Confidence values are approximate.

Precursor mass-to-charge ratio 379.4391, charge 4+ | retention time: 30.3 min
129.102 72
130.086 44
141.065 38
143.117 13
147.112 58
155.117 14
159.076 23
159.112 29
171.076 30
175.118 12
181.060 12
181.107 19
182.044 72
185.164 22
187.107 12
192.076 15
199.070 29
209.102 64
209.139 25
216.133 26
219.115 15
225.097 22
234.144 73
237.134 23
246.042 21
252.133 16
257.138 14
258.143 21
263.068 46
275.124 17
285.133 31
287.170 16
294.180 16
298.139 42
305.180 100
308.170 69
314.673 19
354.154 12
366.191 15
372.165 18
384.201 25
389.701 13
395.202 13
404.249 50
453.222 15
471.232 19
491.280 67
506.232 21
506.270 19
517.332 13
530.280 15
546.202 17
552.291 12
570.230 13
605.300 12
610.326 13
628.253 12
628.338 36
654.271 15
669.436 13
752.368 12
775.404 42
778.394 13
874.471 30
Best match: ADM(+15.99)VAHVFHSVASK
Assignment confidence: 0.99
Precursor error: -4.9 ppm
Backbone bonds with an ion: 9 of 13
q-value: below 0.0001
Measured neutral mass: 1513.727 Da
Stretches of unproven order: A1-A5
Assignments: 305.180 -> y(3), 234.144 -> y(2), 129.102 -> y(1)-H2O, 308.170 -> VAH internal, 491.280 -> y(5), 147.112 -> y(1), 404.249 -> y(4), 130.086 -> y(1)-NH3, 775.404 -> y(7), 628.338 -> y(6), 874.471 -> y(8), 216.133 -> y(2)-H2O, 384.201 -> HVF internal, 159.076 -> a(2), 258.143 -> SVA internal, 471.232 -> VFHS internal, 506.270 -> y(9)(2+), 314.673 -> y(6)(2+), 372.165 -> FHS internal, 287.170 -> y(3)-H2O, 395.202 -> HSVA internal, 610.326 -> y(6)-H2O, 354.154 -> FHS-H2O internal

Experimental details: Proteins were subjected to digestion with trypsin. The mass spectrometer used was Orbitrap Fusion Lumos, with HCD as the fragmentation method.